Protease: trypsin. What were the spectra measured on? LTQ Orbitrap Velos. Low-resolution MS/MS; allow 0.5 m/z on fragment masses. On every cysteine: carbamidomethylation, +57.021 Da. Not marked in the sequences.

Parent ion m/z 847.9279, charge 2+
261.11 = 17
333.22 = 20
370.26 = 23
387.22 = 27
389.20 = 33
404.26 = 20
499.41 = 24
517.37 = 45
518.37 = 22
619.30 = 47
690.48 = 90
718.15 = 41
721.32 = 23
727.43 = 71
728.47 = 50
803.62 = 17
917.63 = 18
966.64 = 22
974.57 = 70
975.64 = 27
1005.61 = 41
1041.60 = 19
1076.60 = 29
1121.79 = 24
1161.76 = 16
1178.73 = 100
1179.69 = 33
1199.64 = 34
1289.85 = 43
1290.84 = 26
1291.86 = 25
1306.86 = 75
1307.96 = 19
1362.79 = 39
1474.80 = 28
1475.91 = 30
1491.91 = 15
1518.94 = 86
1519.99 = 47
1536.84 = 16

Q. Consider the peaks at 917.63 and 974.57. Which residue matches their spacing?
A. The gap amounts to 56.94; the matching residue is glycine (G) at residue mass 57.02.

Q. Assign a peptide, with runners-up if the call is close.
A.
#1 PYKQGFGNIATNAEGK: 0.99

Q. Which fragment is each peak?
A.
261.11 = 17 b2
333.22 = 20 y3
370.26 = 23 none
387.22 = 27 y4-NH3
389.20 = 33 b3
404.26 = 20 y4
499.41 = 24 b4-H2O
517.37 = 45 b4
518.37 = 22 none
619.30 = 47 y6
690.48 = 90 y7
718.15 = 41 y14^2+
721.32 = 23 b6
727.43 = 71 none
728.47 = 50 none
803.62 = 17 y8
917.63 = 18 y9
966.64 = 22 none
974.57 = 70 y10
975.64 = 27 y10 13C
1005.61 = 41 b9
1041.60 = 19 none
1076.60 = 29 b10
1121.79 = 24 y11
1161.76 = 16 y12-NH3
1178.73 = 100 y12
1179.69 = 33 y12 13C
1199.64 = 34 none
1289.85 = 43 none
1290.84 = 26 none
1291.86 = 25 none
1306.86 = 75 y13
1307.96 = 19 y13 13C
1362.79 = 39 b13
1474.80 = 28 b14-NH3
1475.91 = 30 b14-NH3 13C
1491.91 = 15 b14
1518.94 = 86 none
1519.99 = 47 none
1536.84 = 16 none